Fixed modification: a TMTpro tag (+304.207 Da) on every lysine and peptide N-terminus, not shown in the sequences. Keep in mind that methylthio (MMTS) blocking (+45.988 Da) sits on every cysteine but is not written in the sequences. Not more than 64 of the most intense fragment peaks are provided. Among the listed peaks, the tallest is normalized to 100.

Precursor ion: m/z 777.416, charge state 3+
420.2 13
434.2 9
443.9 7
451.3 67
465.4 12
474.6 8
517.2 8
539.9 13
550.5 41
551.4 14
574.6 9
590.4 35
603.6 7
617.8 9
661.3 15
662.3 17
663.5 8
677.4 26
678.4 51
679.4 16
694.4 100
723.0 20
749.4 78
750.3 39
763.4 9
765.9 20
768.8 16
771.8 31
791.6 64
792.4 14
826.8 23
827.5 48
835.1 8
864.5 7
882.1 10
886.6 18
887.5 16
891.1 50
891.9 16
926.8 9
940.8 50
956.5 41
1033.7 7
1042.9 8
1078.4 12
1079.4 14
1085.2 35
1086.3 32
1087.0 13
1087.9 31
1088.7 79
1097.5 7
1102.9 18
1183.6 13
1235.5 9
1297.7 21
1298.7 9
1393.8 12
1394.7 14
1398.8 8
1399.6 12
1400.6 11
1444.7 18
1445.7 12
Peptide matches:
#1 DIETTTMSNFHAQVK (secure, 99%)
Matched intensity: 53%; Backbone bonds with an ion: 12 of 14; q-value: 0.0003; Protein match: Lysine-specific demethylase RSBN1L (RSBN1L, Q6PCB5); Residues: 436-450; Species: Homo sapiens; Observed mass: 2329.226 Da; Residues whose order the peaks leave open: I2-E3, T6-M7
Interpreted peaks: 749.4 y4; 451.3 y1; 791.6 b11^2; 678.4 y3; 891.1 b13^2; 940.8 b14^2; 956.5 y14^2; 550.5 y2; 750.3 y4 M+1; 771.8 precursor-18^3; 1297.7 b9; 723.0 b10^2; 886.6 y5; 1444.7 b10; 662.3 b3; 679.4 y3 M+1; 551.4 y2 M+1; 420.2 b1; 1183.6 b8; 539.9 b7-18^2; 1445.7 b10 M+1; 882.1 b13-18^2; 574.6 y7^2; 763.4 b4; 617.8 y8^2; 1298.7 b9 M+1; 663.5 b3 M+1; 835.1 y12^2; 864.5 b5; 1033.7 y6; 443.9 y5^2

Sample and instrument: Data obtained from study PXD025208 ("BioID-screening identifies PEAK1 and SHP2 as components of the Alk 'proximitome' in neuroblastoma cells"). The specimen is from Homo sapiens. Sample details: strain: neuroblastoma cell line expressing inducible ALK-BirA*; material: cells; extract: streptavidin pull-down of biotinylated proteins. Enzymatic digestion was performed using trypsin. Instrument: Orbitrap Fusion Lumos (fragmentation by CID). Expect fragment mass errors of up to 0.5 m/z.